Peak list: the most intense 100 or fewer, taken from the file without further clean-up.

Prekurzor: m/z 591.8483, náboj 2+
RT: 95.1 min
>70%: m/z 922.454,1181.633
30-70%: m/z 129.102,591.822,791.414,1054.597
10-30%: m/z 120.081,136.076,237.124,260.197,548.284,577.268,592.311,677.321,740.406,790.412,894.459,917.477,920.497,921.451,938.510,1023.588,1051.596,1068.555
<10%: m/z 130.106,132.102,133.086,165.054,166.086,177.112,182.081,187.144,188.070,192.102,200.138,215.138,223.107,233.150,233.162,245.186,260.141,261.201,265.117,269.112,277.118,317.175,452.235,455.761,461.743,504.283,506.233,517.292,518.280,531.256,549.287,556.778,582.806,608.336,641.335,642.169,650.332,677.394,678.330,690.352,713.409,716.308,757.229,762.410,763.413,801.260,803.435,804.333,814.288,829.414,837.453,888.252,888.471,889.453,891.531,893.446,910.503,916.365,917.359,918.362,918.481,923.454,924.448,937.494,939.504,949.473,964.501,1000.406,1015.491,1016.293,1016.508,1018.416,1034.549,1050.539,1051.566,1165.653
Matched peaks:
y1 132.10
y2 245.19
y7 891.53
y8 1054.60
b6 837.45
b7 938.51
b8 1051.60
b7-H2O 920.50
b8-H2O²⁺ 517.29
imm F 120.08
imm Y 136.08
ID: KYERIFTLL (confidence 0.99)
Modified residues: none
Theoretical neutral mass: 1181.6808 Da
Precursor mass error: +1.0 ppm
Intensity explained: 18%
Protein match: Integrator complex subunit 6 (INTS6, Q9UL03)
Taxon: Homo sapiens
Precursor neutral mass: 1181.682 Da

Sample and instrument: The sample was prepared from Homo sapiens. Experimental condition: material: primary tumor tissue (large intestine); clinical group: colorectal adenocarcinoma; extract: HLA class I peptides (W6/32 immunoprecipitation). Enzyme field: none; sample not digested. Acquisition was done on Orbitrap Ascend.